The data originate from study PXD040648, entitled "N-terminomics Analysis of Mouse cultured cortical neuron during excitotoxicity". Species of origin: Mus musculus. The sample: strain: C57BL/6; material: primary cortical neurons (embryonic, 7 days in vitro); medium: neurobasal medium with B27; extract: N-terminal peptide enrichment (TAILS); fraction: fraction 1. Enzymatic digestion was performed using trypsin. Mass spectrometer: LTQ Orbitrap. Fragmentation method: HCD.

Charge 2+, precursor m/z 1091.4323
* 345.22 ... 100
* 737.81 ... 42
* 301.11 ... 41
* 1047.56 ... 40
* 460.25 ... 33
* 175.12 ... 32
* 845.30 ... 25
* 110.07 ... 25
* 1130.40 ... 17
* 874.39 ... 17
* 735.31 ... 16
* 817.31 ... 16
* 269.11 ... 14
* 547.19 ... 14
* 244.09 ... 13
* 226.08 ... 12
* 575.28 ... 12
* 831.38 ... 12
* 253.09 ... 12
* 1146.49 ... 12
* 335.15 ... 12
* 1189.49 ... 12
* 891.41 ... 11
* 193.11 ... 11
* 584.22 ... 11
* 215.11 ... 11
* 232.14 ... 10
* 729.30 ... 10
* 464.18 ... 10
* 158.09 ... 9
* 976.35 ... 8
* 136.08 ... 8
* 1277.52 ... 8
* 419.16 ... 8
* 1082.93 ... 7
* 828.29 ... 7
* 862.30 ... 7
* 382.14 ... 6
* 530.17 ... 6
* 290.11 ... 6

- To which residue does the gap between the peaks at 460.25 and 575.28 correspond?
  Spacing 115.03 -> aspartate (D), residue mass 115.03.

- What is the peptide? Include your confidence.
  [Acetyl]-SNGYEDHMAEDC[Carbamidomethyl]RDDIGR
Match probability: 99%

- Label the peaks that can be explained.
  m/z 110.07: imm(H)
m/z 136.08: imm(Y)
m/z 158.09: y1-17
m/z 175.12: y1
m/z 215.11: y2-17
m/z 226.08: b2-18
m/z 232.14: y2
m/z 244.09: b2
m/z 253.09: int. DH
m/z 269.11: int. HM
m/z 301.11: b3
m/z 345.22: y3
m/z 382.14: int. EDH
m/z 460.25: y4
m/z 464.18: b4
m/z 547.19: int. DC[Carbamidomethyl]RD
m/z 575.28: y5
m/z 729.30: y12-17^2
m/z 737.81: y12^2
m/z 817.31: a7
m/z 828.29: b7-17
m/z 845.30: b7
m/z 874.39: y7-17
m/z 891.41: y7
m/z 976.35: b8
m/z 1189.49: y10-17

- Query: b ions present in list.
  b2, b3, b4, b7 and b8.

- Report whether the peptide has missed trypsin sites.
  The count is 1, after R13.

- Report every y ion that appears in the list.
  y1, y2, y3, y4, y5, y7 and y12.